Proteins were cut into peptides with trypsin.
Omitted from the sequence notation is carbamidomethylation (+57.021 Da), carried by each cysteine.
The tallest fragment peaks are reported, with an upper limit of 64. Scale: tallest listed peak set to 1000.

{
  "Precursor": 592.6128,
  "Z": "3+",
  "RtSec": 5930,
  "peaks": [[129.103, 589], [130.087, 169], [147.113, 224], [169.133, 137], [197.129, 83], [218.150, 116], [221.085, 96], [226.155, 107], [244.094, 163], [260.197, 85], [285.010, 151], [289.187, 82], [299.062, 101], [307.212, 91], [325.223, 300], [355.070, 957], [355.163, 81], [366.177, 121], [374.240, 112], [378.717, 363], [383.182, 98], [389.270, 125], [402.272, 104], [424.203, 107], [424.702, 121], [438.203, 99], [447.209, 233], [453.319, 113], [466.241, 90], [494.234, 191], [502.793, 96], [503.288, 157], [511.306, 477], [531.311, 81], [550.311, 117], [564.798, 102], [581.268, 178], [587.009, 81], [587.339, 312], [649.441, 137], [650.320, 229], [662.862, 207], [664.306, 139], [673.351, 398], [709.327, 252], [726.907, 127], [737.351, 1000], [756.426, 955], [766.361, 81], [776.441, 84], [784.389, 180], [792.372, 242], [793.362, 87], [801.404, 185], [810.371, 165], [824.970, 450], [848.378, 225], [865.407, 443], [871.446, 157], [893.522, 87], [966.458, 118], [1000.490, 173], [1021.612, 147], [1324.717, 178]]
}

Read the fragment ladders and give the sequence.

The precursor ion (m/z 592.6128, charge 3+) has a neutral mass of 1774.817 Da.

y series from the C-terminal end, starting value H2O + H+ (19.018):
y1 147.113: +128.095 = K
y2 260.197: +113.084 = L/I
y3 374.240: +114.043 = N
y4 503.288: +129.048 = E
y5 650.320: +147.032 = M(+15.99)
y6 737.351: +87.031 = S
y7 865.407: +128.056 = Q
y8 966.458: +101.051 = T
Last y ion to MH+: 809.37 = an open gap

The b series is read from the N-terminus and starts from a proton (1.007):
b ion 244.094: +243.087 = a gap that fits D + Q, or E + N, or G + W (order open)
b ion 494.234: +250.140 = a gap that fits H + L/I (order open)
b ion 581.268: +87.034 = S
b ion 709.327: +128.059 = Q
b ion 810.371: +101.044 = T

Reading, N- to C-terminus: <gap 243.087><gap 250.140>SQTTQSM(+15.99)ENLK (unresolved stretches are given as masses). I and L are not distinguished.

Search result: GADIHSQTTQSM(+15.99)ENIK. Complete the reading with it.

GAD accounts for the 243.087 gap (calc. 243.086).
IH accounts for the 250.140 gap (calc. 250.143).
Its calculated mass is 1774.816 Da, and the precursor gives 1774.817.

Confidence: confident
Peaks accounted for: 147.113 y1, 260.197 y2, 374.240 y3, 503.288 y4, 650.320 y5, 737.351 y6, 865.407 y7, 966.458 y8, 244.094 b3, 494.234 b5, 581.268 b6, 709.327 b7, 355.163 b7++, 810.371 b8, 129.103 y1-H2O, 130.087 y1-NH3, 673.351 y6-CH4SO, 848.378 y7-NH3, 424.203 y7-H2O++, 792.372 b8-H2O, 447.209 b9-H2O++, 466.241 a5, 366.177 DIH internal
Looks chimeric with: KPVKPVKEDPQELAAK/3 at m/z 593.01, with 218.150 y2, 226.155 b2, 289.187 y3, 325.223 b3, 402.272 y4, 453.319 b4, 531.311 y5, 649.441 b6, 756.426 y7, 1000.490 y9, 1324.717 y12